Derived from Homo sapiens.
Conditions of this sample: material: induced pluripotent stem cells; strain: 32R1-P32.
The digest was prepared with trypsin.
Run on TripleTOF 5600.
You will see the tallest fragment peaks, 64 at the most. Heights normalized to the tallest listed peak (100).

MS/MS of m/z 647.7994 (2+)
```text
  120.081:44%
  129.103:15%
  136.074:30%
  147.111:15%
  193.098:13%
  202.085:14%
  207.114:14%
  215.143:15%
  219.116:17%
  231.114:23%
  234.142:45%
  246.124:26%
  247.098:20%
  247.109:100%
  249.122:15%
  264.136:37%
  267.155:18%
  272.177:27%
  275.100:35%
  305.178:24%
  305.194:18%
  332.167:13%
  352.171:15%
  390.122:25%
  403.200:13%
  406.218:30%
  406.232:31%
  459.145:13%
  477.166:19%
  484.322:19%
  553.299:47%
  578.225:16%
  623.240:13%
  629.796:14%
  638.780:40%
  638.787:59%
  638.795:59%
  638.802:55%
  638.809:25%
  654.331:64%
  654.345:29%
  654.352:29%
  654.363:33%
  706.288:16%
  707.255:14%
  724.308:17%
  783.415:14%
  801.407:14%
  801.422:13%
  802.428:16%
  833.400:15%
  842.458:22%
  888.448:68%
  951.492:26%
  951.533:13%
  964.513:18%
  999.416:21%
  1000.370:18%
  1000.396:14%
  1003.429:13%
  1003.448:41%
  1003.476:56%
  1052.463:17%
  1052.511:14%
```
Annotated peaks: 147.11 y1, 234.14 y2, 305.18 y3, 406.23 y4, 553.30 y5, 654.35 y6, 801.41 y7, 888.45 y8, 1003.48 y9, 129.10 y1-H2O, 783.42 y7-H2O, 275.10 b2-NH3, 390.12 b3-NH3, 477.17 b4-NH3, 623.24 b5-H2O, 264.14 a2, 638.80 p-H2O++, 120.08 imm(F), 136.07 imm(Y)
Putative peptide: QYDSFTFTASK
Posterior probability: 0.99
Competing matches: none
Mods: none; Matched intensity: 37%; Cleavages seen: 9 of 10; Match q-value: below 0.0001; Stretches of unproven order: Q1-Y2